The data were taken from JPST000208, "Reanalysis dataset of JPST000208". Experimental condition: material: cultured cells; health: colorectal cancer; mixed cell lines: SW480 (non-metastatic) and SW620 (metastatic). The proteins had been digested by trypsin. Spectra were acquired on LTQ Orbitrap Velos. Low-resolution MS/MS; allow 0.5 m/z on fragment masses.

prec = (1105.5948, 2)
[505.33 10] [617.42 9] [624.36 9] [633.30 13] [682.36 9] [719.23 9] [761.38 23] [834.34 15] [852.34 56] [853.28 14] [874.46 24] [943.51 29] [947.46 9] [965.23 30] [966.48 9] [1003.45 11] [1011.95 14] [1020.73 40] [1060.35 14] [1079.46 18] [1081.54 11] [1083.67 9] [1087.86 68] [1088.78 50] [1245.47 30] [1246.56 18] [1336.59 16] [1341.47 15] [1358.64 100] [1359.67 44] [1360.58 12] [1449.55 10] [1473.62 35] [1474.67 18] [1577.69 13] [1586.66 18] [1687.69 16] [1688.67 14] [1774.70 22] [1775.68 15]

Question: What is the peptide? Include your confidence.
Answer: GIHQSTIDLKNELKQC(cam)IGR, probability 99%

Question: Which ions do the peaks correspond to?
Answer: 505.33 = y4 or b5-H2O, 624.36 = b6, 633.30 = y5, 719.23 = b7-H2O, 761.38 = y6, 834.34 = b8-H2O, 852.34 = b8, 853.28 = b8 13C, 874.46 = y7, 947.46 = b9-H2O, 965.23 = b9, 1003.45 = y8, 1020.73 = y17²⁺, 1245.47 = y10, 1246.56 = y10 13C, 1336.59 = b12, 1358.64 = y11, 1359.67 = y11 13C, 1449.55 = b13, 1473.62 = y12, 1474.67 = y12 13C, 1577.69 = b14, 1586.66 = y13, 1687.69 = y14, 1688.67 = y14 13C, 1774.70 = y15, 1775.68 = y15 13C

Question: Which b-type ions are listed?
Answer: b6, b8, b9, b12, b13 and b14.

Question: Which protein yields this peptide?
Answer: E3 ubiquitin/ISG15 ligase TRIM25 (TRIM25, Q14258), residues 336 to 354.

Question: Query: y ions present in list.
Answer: y5, y6, y7, y8, y10, y11, y12, y13, y14, y15 and y17.

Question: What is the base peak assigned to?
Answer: The signal at m/z 1358.64 corresponds to y11, namely the last 11 residues (LKNELKQCIGR), charge 1+.